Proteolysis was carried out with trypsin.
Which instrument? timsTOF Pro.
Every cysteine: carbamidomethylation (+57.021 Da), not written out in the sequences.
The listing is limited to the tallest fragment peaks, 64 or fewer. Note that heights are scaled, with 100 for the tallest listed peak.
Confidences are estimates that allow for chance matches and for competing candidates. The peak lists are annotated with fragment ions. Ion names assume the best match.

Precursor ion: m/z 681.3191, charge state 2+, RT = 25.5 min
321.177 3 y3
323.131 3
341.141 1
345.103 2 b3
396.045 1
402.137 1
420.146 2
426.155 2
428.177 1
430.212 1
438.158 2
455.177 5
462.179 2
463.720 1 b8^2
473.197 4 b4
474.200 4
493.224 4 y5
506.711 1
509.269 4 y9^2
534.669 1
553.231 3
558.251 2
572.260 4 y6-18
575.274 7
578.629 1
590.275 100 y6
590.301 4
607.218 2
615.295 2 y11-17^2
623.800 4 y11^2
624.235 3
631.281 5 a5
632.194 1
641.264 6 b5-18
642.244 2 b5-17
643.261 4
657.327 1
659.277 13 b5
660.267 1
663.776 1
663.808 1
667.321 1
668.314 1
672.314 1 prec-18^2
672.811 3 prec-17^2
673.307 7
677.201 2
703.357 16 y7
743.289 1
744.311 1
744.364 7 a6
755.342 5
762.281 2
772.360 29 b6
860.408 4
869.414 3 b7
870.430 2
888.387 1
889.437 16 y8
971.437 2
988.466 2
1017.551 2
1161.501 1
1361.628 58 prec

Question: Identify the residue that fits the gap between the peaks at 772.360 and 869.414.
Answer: Between the peaks lies a gap of 97.054, matching proline (P), for which the residue mass is 97.053.

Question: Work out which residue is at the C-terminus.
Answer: That is lysine (K).

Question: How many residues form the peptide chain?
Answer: Number of residues: 12.

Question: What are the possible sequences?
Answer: DNDKWIPGDSSK, probability 0.99